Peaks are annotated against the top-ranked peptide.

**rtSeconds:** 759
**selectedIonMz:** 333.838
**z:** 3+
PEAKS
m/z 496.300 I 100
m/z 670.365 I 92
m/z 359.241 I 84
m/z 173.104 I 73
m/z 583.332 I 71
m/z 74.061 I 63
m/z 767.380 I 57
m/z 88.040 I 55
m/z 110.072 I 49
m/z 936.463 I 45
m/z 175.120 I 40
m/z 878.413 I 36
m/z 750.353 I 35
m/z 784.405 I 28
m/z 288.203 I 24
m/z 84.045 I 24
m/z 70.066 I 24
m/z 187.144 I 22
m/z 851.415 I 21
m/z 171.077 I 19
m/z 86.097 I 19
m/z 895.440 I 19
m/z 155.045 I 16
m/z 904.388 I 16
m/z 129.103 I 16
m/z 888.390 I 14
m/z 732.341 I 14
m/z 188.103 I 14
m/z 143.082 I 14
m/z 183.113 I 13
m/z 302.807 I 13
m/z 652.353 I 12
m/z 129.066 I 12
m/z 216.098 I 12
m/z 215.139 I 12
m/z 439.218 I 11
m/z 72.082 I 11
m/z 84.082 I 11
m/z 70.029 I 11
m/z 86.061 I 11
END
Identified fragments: 74.061 is imm(T) | 86.097 is imm(L/I) | 110.072 is imm(H) | 175.120 is y1 | 188.103 is a2 | 216.098 is b2 | 288.203 is y2 | 359.241 is y3 | 496.300 is y4 | 583.332 is y5 | 652.353 is y6-H2O | 670.365 is y6 | 767.380 is y7-NH3 | 784.405 is y7
Suggested sequence: NTNSSHALR (0.99)
Mods: none
Formula: C39H66N16O15
Theoretical neutral mass: 998.4894 Da
Explained intensity: 54%
Protein match: Receptor tyrosine-protein kinase erbB-3 (ERBB3, P21860)
Residues: 124-132
Neutral mass: 998.492 Da
Order not fixed by the main ion series: N1-T2

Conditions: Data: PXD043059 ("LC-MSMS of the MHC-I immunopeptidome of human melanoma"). Derived from Homo sapiens. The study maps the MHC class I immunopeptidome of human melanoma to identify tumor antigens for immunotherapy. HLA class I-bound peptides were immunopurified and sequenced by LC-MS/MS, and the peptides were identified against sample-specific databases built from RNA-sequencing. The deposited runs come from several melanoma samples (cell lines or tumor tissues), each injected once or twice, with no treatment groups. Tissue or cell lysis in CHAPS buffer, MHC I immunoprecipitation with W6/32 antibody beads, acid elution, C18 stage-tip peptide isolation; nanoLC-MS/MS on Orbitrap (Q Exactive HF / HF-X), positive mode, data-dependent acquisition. Sample conditions: extract: MHC class I immunoprecipitated peptides. No protease step here; the peptides were measured undigested.